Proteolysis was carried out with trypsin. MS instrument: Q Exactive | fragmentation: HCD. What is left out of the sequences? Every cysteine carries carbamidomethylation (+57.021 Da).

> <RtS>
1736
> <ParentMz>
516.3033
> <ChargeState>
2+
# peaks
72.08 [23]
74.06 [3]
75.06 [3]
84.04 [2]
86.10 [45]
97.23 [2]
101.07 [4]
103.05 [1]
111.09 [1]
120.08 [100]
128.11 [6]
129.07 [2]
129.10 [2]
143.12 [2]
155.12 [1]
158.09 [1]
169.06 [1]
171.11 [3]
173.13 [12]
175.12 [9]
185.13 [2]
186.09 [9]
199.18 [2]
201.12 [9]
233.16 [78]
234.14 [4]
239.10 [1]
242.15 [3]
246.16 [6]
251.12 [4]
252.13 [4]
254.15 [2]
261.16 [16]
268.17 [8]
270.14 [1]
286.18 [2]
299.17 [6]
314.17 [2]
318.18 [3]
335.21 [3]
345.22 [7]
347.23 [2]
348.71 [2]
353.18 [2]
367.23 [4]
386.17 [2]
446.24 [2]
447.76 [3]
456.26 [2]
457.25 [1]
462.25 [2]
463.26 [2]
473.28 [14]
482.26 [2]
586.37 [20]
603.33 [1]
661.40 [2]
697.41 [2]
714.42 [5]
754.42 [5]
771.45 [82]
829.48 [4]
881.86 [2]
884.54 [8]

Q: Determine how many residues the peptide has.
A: Residue count: 9.

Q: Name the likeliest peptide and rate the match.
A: FLGQLQVAR (confidence 99%)

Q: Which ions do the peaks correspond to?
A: 72.08 is immonium V; 84.04 is immonium Q-NH3; 86.10 is immonium L/I; 101.07 is immonium Q; 120.08 is immonium F; 143.12 is int(LG-CO); 158.09 is y1-NH3; 171.11 is int(LG); 175.12 is y1; 186.09 is int(GQ); 233.16 is a2; 242.15 is int(QL); 246.16 is y2; 261.16 is b2; 299.17 is int(LGQ); 318.18 is b3; 345.22 is y3; 446.24 is b4; 456.26 is y4-NH3; 473.28 is y4; 586.37 is y5; 714.42 is y6; 754.42 is y7-NH3; 771.45 is y7; 884.54 is y8

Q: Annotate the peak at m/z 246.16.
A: The ion at m/z 246.16 is y2, corresponding to the last 2 residues (AR), charge 1+.

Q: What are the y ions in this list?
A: y1, y2, y3, y4, y5, y6, y7 and y8.